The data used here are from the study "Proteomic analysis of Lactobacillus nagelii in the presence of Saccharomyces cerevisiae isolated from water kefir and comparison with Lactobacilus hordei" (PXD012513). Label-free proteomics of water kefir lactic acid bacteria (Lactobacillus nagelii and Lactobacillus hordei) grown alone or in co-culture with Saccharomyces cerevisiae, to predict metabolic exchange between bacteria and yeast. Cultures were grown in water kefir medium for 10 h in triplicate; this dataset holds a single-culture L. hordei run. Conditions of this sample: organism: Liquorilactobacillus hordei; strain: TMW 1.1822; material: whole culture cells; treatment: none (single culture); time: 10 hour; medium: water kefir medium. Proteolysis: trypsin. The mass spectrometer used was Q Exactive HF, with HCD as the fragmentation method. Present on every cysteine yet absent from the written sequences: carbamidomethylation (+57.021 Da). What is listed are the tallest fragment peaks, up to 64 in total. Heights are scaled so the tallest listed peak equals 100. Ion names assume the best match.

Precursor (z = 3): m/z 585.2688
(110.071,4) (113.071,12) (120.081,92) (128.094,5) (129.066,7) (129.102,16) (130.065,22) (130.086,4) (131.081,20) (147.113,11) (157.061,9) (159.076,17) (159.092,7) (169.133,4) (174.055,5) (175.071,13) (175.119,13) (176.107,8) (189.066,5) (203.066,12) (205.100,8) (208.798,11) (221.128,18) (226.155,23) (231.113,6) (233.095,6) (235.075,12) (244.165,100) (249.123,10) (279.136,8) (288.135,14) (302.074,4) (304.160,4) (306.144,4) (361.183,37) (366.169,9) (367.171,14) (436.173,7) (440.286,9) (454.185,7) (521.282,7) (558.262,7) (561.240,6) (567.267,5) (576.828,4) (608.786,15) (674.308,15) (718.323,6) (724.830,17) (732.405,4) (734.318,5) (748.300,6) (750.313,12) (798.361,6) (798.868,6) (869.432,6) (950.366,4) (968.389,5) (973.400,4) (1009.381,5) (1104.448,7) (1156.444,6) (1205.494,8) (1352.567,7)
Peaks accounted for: 110.071 imm. H, 120.081 imm. F, 129.102 y1-H2O, 130.086 y1-NH3, 131.081 a2, 147.113 y1, 159.076 b2, 205.100 int TM-CO, 221.128 int TF-CO, 226.155 y2-H2O, 231.113 int TF-H2O, 233.095 int TM, 244.165 y2, 249.123 int TF, 288.135 b3-H2O, 306.144 b3, 440.286 y4, 558.262 y9++, 608.786 y10++, 674.308 y11++, 724.830 y12++, 798.361 y13++, 798.868 y13++ isotope
Likeliest peptide: GTFTMTMDHYEPVPK, 99%
Mods: none | Elemental formula: C78H116N18O24S2 | Mass error: -0.3 ppm | Observed mass: 1752.785 Da